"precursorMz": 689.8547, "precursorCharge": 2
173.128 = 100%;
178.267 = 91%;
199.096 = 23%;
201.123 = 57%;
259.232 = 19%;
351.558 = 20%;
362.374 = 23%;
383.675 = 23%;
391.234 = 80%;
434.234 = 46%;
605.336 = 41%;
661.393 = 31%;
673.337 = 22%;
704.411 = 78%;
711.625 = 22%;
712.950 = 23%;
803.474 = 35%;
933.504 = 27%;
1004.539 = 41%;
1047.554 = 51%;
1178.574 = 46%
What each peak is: 434.234 [y4]; 605.336 [y5 +K[Carbamyl]]; 704.411 [y6 +V]; 803.474 [y7 +V]; 1047.554 [y9 +DE]; 1178.574 [y10 +M]; 201.123 [b2 +SL]; 173.128 [a2]
Peptide call: SLMDEVVK[Carbamyl]ATSR
Confidence in the match: fairly high, 90%
Modifications: carbamylation on K8
Calculated mass: 1377.6922 Da
Backbone bonds with an ion: 6 of 11
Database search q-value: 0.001
From protein: Phosphoglycerate kinase 1 (Pgk1, P09411)

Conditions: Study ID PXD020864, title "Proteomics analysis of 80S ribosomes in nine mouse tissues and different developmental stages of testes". The biological source of the sample is Mus musculus. The sample: material: brain; time: adult; extract: 80S ribosome (monosome) proteins. The digestion used trypsin. Measured on Orbitrap Fusion Lumos (HCD).